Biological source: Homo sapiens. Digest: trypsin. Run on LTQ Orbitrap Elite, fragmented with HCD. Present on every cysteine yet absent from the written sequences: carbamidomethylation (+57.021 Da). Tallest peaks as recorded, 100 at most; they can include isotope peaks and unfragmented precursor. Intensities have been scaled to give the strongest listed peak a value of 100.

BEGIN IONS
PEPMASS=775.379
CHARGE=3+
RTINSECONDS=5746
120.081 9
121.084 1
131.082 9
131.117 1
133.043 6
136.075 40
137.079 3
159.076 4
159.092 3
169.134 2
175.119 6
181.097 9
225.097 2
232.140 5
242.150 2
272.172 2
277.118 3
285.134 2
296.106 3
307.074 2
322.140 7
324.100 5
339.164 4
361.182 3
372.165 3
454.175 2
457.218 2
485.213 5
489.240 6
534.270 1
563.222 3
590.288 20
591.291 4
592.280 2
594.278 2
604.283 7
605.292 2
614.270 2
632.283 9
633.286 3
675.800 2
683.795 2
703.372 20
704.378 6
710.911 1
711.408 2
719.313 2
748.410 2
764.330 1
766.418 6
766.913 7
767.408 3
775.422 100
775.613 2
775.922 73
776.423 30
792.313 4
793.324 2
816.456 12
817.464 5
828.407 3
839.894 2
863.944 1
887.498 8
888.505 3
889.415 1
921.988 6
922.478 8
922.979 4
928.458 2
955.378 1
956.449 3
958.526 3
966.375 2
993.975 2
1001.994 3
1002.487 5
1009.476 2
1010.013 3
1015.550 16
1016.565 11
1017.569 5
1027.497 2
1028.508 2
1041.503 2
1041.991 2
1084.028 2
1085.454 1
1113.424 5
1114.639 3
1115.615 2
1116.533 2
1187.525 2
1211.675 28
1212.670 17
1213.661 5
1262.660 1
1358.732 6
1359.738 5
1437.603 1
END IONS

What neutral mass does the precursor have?
First m/z − 1.00728, then × 3: 2323.115 Da.

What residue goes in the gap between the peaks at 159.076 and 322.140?
The distance between the peaks is 163.064, which fits the residue mass of tyrosine (Y), 163.063.

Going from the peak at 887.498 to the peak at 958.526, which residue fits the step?
The gap is 71.028, which matches alanine (A), residue mass 71.037.

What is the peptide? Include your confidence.
SAYCPYSHFPVGAALLTQEGR
Confidence in the match: almost certain
Alternative assignments: none close

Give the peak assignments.
175.119 (y1); 232.140 (y2); 361.182 (y3); 181.097 (y3^2); 489.240 (y4); 590.288 (y5); 703.372 (y6); 816.456 (y7); 887.498 (y8); 958.526 (y9); 1015.550 (y10); 1211.675 (y12); 1358.732 (y13); 748.410 (y14^2); 921.988 (y17^2); 1001.994 (y18^2); 159.076 (b2); 322.140 (b3); 966.375 (b8); 683.795 (b12^2); 1437.603 (b13); 719.313 (b13^2); 131.082 (a2); 225.097 (internal-SH); 285.134 (internal-HF); 296.106 (internal-YC-CO); 324.100 (internal-YC); 372.165 (internal-SHF); 485.213 (internal-PYSH); 632.283 (internal-PYSHF); 120.081 (immonium F); 133.043 (immonium C(cam)); 136.075 (immonium Y); 121.084 (immonium F iso1); 137.079 (immonium Y iso1); 591.291 (y5 iso1); 633.286 (internal-PYSHF iso1); 704.378 (y6 iso1); 817.464 (y7 iso1); 888.505 (y8 iso1); 1002.487 (y18^2 iso1); 1212.670 (y12 iso1); 1359.738 (y13 iso1)

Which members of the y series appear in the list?
y1, y2, y3, y4, y5, y6, y7, y8, y9, y10, y12, y13, y14, y17 and y18.

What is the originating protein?
Cytidine deaminase (CDA, P32320), residues 28 to 48.

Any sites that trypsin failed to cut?
No missed cleavages.